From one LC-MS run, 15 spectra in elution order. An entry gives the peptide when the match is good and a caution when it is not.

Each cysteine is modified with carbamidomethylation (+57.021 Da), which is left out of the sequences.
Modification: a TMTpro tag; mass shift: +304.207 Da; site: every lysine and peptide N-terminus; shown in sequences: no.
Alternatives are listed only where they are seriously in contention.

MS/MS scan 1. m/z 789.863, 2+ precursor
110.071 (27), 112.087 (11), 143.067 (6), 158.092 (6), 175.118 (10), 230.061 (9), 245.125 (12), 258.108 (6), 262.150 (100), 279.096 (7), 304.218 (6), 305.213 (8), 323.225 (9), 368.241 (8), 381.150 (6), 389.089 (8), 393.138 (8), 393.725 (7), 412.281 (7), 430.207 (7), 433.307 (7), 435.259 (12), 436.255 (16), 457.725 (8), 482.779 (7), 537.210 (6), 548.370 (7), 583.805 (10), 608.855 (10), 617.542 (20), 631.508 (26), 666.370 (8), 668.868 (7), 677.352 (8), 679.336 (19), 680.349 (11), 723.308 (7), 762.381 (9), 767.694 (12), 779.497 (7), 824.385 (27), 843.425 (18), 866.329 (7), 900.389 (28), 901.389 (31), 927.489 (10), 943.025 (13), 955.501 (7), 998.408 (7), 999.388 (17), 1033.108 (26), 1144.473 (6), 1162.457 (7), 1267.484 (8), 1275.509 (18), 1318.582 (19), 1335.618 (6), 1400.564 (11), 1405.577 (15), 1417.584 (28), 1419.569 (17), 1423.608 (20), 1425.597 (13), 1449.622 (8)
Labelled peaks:
112.087 imm(R-NH3)
158.092 y1-NH3
175.118 y1
245.125 y2-NH3
262.150 y2
305.213 tag ion
436.255 b1
537.210 y4
679.336 b4
824.385 b5-H2O
900.389 y7
901.389 y7 iso1
927.489 a6
955.501 b6
998.408 y8-NH3
ID: MGADYLSCDSR (99%)
Share of listed intensity explained: 35%
Protein match: Tight junction protein 2 (TJP2, Q9UDY2)
Termini: one end was not made by the enzyme

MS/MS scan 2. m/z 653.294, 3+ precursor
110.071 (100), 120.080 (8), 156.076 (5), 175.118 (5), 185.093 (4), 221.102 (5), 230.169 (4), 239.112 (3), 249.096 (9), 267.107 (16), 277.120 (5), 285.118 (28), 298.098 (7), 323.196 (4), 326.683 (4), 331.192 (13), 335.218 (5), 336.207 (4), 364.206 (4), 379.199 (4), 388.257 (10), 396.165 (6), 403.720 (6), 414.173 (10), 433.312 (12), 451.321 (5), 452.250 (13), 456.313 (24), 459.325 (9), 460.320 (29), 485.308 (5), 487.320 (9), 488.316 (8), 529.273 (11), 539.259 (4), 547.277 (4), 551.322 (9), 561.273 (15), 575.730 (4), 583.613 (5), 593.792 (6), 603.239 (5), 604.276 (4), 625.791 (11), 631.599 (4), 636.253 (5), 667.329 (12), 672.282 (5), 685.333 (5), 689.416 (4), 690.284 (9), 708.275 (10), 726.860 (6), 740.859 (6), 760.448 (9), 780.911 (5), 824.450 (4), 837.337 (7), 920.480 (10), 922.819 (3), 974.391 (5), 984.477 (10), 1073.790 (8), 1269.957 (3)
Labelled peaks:
110.071 imm(H)
120.080 imm(F)
267.107 y2-H2O
277.120 int. EF
285.118 y2
298.098 int. CH
396.165 int. HEF-H2O
414.173 int. HEF
452.250 b1
487.320 b2-CH4SO
551.322 b2
561.273 b7++
603.239 y9++
625.791 b8++
689.416 b4-CH4SO
690.284 y5-H2O
760.448 b5-CH4SO
824.450 b5
837.337 y6
920.480 b6-CH4SO
974.391 y7
984.477 b6
ID: M(+15.99)VTTACHEFFEHE (99%)
Share of listed intensity explained: 51%
Protein match: Protein S100-B (S100B, P04271)
Termini: one end was not made by the enzyme

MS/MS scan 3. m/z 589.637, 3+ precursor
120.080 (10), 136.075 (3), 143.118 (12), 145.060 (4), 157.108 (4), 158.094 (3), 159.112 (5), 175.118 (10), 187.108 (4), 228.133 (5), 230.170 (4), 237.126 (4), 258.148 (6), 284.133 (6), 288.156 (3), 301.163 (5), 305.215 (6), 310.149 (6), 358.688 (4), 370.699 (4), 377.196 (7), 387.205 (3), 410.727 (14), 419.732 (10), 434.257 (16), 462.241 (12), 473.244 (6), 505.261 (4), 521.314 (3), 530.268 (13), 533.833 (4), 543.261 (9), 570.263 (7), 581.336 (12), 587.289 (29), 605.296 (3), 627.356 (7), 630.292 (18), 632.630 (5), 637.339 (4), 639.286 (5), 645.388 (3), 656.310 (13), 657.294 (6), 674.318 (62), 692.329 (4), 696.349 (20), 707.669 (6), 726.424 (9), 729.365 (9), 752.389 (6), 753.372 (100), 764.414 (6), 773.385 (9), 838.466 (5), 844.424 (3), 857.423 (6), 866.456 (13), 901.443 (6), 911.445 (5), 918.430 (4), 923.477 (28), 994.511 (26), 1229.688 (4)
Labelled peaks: nothing assigned
ID: not identified

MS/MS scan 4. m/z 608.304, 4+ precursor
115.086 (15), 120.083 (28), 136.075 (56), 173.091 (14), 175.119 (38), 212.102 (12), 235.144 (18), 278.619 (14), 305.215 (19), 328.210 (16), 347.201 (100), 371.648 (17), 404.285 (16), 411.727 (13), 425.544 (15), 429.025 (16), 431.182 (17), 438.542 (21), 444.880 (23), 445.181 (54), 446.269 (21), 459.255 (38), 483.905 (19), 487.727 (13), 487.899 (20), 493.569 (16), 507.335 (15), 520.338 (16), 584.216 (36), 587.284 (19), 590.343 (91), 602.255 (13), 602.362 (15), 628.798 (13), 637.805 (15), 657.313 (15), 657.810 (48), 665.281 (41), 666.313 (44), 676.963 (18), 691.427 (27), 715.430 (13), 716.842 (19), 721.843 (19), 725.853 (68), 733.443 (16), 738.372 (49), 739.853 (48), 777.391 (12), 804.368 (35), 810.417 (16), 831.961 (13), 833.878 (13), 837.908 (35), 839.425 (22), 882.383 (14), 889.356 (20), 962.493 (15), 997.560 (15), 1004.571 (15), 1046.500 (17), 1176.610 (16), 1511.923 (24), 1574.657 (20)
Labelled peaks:
120.083 imm(F)
136.075 imm(Y)
175.119 y1
305.215 tag ion
347.201 y3
404.285 b1
425.544 b9+++
446.269 y4
493.569 b11+++
584.216 int. PDHD(-18.01)H
587.284 b8++
590.343 b3
628.798 b9-H2O++
637.805 b9++
657.313 b10-H2O++
666.313 b10++
738.372 y6
739.853 b11++
837.908 b13-H2O++
839.425 y7
ID: VADPDHD(-18.01)HTGFLTEYVATR (40%); alternatively VADPD(-18.01)HDHTGFLTEYVATR (40%); alternatively VADPDHDHT(-18.01)GFLTEYVATR (10%)
Protein match: Mitogen-activated protein kinase 1 (MAPK1, P28482)

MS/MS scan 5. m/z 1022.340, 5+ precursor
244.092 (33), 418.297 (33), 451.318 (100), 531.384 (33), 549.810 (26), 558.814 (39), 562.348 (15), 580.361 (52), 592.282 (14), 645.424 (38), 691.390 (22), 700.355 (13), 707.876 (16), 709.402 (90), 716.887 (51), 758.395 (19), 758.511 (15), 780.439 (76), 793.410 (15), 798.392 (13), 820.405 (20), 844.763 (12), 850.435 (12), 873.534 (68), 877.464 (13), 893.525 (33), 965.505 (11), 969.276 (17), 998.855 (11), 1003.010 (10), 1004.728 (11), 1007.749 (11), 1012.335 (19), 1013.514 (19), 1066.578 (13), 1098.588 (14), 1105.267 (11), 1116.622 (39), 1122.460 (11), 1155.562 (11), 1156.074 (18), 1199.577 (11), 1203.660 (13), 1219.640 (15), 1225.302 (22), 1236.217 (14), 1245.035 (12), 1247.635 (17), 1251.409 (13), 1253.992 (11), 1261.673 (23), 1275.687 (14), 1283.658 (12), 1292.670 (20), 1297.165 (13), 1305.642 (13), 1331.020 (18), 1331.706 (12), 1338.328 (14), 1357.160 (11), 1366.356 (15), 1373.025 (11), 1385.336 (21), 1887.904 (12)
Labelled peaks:
244.092 int. NE
418.297 b1
451.318 y1
531.384 b2
562.348 y2-H2O
580.361 y2
645.424 b3
691.390 y3-H2O
709.402 y3
758.511 b4
780.439 y4
873.534 b5
893.525 y5
1066.578 y20+++
1116.622 b7
1203.660 b8
1225.302 y25+++
1261.673 y17++
1283.658 b18-H2O++
1292.670 b18++
1331.706 b9
ID: IINLDNESQTTSSSNNEKPGEQEKEEDIAVLAEEK as its M+2 isotope (90%)
Share of listed intensity explained: 53%
Protein match: WD repeat-containing protein 48 (WDR48, Q8TAF3)

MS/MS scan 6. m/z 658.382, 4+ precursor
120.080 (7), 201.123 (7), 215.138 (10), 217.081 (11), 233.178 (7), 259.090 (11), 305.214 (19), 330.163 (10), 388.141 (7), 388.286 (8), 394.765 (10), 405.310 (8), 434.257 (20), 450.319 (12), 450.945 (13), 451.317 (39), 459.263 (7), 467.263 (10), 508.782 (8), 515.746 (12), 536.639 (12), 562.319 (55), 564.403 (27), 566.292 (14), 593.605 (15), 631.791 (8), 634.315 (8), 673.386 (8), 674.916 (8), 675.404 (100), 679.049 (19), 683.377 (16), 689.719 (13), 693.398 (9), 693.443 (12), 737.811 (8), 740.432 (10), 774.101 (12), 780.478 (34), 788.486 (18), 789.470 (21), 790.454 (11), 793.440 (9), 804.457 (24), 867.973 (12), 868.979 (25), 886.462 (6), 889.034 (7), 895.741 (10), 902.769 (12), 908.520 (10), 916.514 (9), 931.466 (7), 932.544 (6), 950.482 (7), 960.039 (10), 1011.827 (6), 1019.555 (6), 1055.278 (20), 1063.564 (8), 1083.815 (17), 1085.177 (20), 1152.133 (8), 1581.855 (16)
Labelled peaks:
201.123 int. IS
217.081 int. SE
259.090 int. EE
305.214 tag ion
330.163 int. EIS
434.257 b1
451.317 y1
562.319 b2
564.403 y2
675.404 b3
693.443 y3
780.478 y4
788.486 b4
804.457 b8++
868.979 b9++
916.514 b10-H2O++
960.039 b11-H2O++
ID: EQLLEKEEEISELK as its M+1 isotope (99%)
Share of listed intensity explained: 46%
Protein match: Liprin-alpha-2 (PPFIA2, O75334)

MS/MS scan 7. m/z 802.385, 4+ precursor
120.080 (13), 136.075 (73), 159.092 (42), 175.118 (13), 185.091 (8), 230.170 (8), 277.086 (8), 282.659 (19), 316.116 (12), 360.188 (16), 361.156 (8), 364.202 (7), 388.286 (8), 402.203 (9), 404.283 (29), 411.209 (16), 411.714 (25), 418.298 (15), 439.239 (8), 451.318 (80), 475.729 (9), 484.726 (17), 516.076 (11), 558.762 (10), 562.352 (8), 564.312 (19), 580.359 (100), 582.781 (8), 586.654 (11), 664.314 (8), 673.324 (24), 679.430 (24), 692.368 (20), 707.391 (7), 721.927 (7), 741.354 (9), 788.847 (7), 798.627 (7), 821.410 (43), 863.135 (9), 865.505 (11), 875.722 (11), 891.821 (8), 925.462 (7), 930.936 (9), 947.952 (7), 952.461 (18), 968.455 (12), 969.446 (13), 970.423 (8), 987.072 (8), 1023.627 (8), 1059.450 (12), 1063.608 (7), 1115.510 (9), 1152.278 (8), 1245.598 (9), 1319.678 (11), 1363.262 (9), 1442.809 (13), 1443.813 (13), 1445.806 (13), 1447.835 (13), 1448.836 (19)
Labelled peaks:
136.075 imm(Y)
159.092 imm(W)
277.086 int. EM(+15.99)
404.283 b1
451.318 y1
562.352 y2-H2O
564.312 b2
580.359 y2
679.430 y3
692.368 b3
821.410 b4
865.505 y4
ID: VCQEM(+15.99)YLTYGDGEEVGGMWVEK as its M+2 isotope (75%); alternatively VCQEMYLTYGDGEEVGGM(+15.99)WVEK as its M+2 isotope (15%)
Protein match: Cytoplasmic dynein 1 heavy chain 1 (DYNC1H1, Q14204)

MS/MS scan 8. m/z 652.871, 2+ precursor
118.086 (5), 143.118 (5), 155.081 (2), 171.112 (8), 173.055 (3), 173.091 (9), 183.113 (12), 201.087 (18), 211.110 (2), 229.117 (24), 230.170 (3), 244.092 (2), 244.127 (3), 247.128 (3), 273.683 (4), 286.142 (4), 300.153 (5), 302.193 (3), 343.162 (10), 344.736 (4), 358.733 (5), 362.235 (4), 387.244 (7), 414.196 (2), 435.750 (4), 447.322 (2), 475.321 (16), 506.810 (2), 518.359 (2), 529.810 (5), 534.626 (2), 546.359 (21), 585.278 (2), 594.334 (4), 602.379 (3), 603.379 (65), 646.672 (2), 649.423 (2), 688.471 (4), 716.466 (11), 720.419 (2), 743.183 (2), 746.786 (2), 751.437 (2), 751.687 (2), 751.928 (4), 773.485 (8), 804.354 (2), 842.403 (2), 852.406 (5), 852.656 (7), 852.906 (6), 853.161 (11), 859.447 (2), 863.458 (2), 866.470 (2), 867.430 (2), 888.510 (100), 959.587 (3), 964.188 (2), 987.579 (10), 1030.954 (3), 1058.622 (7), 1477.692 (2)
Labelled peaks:
118.086 y1
143.118 int. GL-CO
171.112 int. GL
173.055 int. GD
173.091 int. AE-CO
201.087 int. AE
229.117 y2-H2O
247.128 y2
286.142 int. LGD
300.153 y3-H2O
343.162 int. GLGD
362.235 b1
447.322 a2
475.321 b2
518.359 a3
546.359 b3
603.379 b4
688.471 a5
716.466 b5
773.485 b6
888.510 b7
959.587 a8
987.579 b8
1058.622 b9
ID: GLAGLGDVAEV (99%)
Share of listed intensity explained: 71%
Protein match: Glycogen phosphorylase, brain form (PYGB, P11216)
Termini: one end was not made by the enzyme

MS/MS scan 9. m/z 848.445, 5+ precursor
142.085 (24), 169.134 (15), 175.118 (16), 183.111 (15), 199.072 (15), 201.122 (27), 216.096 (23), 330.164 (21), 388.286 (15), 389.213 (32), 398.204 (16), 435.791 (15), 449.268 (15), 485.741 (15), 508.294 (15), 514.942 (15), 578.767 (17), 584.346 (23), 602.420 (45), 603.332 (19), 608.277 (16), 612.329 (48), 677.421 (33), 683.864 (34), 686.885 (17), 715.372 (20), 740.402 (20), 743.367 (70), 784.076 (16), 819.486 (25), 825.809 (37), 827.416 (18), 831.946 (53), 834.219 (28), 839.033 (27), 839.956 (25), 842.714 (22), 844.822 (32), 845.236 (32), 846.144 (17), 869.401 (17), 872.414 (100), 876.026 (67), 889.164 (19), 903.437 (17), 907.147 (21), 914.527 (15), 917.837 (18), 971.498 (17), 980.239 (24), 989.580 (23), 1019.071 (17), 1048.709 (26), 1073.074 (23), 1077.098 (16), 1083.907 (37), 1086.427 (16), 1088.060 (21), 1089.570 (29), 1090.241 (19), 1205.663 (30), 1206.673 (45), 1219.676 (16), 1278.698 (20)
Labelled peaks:
175.118 y1
330.164 int. VET
389.213 y3
449.268 b2
584.346 y13+++
603.332 y11++
612.329 b3
715.372 a4
743.367 b4
819.486 y12++
846.144 y20+++
872.414 b5
876.026 y13++
917.837 y22+++
1205.663 y11
1206.673 y11 iso1
ID: GSYMEVEDNRSQVETDDLILKPGVVHVIDVDR as its M+2 isotope (65%); alternatively GSYMEVEDN(+0.98)RSQVETDDLILKPGVVHVIDVDR as its M+1 isotope (20%)
Protein match: Aquaporin-4 (AQP4, P55087)

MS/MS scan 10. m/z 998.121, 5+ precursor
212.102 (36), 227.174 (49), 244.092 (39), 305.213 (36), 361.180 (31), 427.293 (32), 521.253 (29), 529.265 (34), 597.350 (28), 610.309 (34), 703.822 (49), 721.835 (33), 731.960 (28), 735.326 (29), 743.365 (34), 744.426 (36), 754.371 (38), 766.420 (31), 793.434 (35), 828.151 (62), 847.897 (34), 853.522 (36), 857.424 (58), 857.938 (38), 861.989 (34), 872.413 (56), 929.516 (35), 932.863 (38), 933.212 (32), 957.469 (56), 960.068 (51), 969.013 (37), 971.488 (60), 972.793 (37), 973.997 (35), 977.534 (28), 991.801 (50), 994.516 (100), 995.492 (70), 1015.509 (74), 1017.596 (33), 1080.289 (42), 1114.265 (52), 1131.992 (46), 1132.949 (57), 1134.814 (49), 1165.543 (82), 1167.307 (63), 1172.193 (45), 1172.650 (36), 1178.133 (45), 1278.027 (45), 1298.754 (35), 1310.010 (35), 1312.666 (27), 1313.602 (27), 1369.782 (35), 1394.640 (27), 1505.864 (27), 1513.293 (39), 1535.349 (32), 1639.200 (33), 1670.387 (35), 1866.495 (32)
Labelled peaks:
305.213 tag ion
735.326 b10-NH3++
743.365 b4
766.420 y4
872.413 b5
971.488 b6
ID: GSYMEVEDN(+0.98)RSQVETDDLILKPGVVHVIDVDRGEEK as its M+2 isotope (45%); alternatively GSYMEVEDNRSQ(+0.98)VETDDLILKPGVVHVIDVDRGEEK as its M+2 isotope (10%); alternatively GSYMEVEDNRSQVETDDLILKPGVVHVIDVDRGEEK as its M+3 isotope (5%)

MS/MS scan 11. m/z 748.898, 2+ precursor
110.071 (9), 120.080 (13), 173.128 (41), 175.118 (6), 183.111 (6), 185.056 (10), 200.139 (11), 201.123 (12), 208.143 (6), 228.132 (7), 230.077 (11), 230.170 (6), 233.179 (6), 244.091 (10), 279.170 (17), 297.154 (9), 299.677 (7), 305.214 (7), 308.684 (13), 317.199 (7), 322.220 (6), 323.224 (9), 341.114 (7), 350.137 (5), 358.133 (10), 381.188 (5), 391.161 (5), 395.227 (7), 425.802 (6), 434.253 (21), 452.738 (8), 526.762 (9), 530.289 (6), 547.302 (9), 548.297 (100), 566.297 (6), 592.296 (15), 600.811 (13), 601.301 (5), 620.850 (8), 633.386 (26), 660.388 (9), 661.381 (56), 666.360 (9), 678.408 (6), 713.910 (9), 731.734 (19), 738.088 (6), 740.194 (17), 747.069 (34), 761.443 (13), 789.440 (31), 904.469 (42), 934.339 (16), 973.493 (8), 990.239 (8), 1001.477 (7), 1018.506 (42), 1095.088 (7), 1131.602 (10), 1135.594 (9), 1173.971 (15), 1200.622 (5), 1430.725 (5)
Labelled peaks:
120.080 imm(F)
173.128 int. IS-CO
183.111 int. IS-H2O
200.139 int. NI-CO
201.123 int. IS
228.132 int. NI
230.077 int. DN
244.091 int. QD
279.170 y2
305.214 tag ion
358.133 int. QDN
434.253 b1
530.289 b2-H2O
548.297 b2
633.386 a3
661.381 b3
761.443 a4
789.440 b4
904.469 b5
1001.477 b6-NH3
1018.506 b6
1131.602 b7
1200.622 b8-H2O
ID: ENIQDNISLF (99%)
Share of listed intensity explained: 57%
Protein match: Inter-alpha-trypsin inhibitor heavy chain H2 (ITIH2, P19823)
Termini: one end was not made by the enzyme

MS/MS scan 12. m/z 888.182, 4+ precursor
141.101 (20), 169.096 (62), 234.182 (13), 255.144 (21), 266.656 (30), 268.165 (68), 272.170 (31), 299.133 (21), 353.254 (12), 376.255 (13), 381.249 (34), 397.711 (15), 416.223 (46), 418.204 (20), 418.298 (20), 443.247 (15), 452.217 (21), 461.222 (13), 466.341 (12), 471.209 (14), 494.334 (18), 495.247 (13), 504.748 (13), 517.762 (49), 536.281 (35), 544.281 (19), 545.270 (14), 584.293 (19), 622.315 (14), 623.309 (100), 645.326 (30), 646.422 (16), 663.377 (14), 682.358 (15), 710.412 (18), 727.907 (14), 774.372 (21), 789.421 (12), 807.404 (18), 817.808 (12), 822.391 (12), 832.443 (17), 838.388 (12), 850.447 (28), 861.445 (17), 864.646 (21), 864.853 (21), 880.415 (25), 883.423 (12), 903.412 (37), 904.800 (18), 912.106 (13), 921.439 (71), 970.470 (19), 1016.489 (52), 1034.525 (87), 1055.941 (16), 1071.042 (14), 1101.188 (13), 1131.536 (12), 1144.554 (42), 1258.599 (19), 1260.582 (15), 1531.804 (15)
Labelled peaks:
141.101 int. PA-CO
169.096 int. PA
255.144 y2-NH3
268.165 int. PAV
272.170 y2
299.133 int. PSN
376.255 b1
381.249 int. IPAV
416.223 y4
443.247 int. IITD
452.217 y8++
494.334 int. PAVII
536.281 b2
544.281 y5
623.309 b3
645.326 y6
774.372 y7
807.404 b5
883.423 parent-H2O++++
903.412 y8
921.439 b6
1016.489 y9
1034.525 b7
1144.554 y11
ID: ACSPSNIPAVIITDMGTQEDGALEETQGSPR as its M+1 isotope (90%)
Share of listed intensity explained: 57%
Protein match: Inositol-trisphosphate 3-kinase B (ITPKB, P27987)

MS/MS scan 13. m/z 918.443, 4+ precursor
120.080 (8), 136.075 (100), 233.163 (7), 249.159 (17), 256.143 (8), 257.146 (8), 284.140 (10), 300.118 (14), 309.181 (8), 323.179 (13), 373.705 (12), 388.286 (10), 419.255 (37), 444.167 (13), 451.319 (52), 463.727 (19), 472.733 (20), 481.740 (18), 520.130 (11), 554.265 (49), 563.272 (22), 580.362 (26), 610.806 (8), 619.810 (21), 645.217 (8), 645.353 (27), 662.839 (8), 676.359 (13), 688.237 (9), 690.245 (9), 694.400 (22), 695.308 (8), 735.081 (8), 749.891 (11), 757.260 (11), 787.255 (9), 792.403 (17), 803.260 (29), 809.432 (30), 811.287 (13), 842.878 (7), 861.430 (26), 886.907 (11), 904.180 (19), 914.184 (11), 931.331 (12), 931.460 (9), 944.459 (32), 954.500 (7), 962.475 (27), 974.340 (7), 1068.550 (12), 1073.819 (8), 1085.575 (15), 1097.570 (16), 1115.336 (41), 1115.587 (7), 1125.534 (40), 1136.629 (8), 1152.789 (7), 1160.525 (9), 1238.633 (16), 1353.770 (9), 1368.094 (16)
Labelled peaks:
120.080 imm(F)
136.075 imm(Y)
256.143 int. PW-CO
284.140 int. PW
419.255 b1
444.167 int. PWC
451.319 y1
520.130 int. CEDD
580.362 y2
645.353 b3
688.237 int. PWCED
694.400 y3
792.403 y4-NH3
809.432 y4
861.430 b5
944.459 b6-H2O
962.475 b6
1068.550 y6-NH3
1085.575 y6
1125.534 b7
1238.633 b8
ID: NPETDTYILFNPWCEDDAVYLDNEK as its M+1 isotope (90%)
Share of listed intensity explained: 48%
Protein match: Coagulation factor XIII A chain (F13A1, P00488)

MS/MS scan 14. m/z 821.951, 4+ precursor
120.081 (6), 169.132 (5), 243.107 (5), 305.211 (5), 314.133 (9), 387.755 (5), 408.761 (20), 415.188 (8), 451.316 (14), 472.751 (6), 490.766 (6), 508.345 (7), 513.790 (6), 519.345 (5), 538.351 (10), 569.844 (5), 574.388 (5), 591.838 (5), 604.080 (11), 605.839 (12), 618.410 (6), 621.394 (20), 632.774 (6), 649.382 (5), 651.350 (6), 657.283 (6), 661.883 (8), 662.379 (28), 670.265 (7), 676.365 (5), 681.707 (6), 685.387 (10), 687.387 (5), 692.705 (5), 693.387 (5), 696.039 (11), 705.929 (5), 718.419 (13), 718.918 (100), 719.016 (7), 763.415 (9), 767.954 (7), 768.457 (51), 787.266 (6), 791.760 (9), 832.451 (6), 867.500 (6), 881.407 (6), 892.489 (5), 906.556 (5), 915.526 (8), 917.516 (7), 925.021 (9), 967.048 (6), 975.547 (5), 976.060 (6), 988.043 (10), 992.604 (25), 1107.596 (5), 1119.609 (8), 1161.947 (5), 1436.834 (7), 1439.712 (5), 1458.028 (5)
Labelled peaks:
120.081 imm(F)
243.107 int. QN
305.211 tag ion
314.133 int. PTD
451.316 y1
538.351 y2
605.839 b7++
657.283 int. PTDTQN
662.379 b8++
685.387 y3
718.918 b9++
768.457 b10++
832.451 y4
867.500 b12++
915.526 y5-CH4SO
925.021 b13++
975.547 b14++
1436.834 b9
ID: FNRPFLMIIVPTDTQNIFFM(+15.99)SK as its M+1 isotope (98%)
Share of listed intensity explained: 46%
Protein match: Alpha-1-antichymotrypsin (SERPINA3, P01011)

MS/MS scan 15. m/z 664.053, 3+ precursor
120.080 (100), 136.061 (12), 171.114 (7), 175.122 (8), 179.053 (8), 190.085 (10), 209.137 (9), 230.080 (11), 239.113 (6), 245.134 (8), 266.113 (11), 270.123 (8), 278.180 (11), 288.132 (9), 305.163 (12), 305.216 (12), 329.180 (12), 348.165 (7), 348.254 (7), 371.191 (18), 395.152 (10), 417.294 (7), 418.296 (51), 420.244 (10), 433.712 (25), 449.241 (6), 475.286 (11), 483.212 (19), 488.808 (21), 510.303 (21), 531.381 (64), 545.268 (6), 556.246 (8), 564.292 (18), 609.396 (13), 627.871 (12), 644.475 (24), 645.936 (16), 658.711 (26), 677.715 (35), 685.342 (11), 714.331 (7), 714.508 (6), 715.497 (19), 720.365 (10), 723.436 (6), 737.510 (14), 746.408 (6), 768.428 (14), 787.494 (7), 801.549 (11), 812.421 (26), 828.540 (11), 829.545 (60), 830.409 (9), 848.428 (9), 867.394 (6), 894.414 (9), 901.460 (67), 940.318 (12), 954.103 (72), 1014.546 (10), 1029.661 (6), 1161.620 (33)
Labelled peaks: nothing assigned
ID: not identified

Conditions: The material is from Homo sapiens. Sample conditions: run type: fraction series; material: spinal cord tissue; extract: high-pH reversed-phase peptide fraction; fraction: 62. The enzyme used for digestion was trypsin. Instrument used: Orbitrap Astral. Fragmentation used: HCD.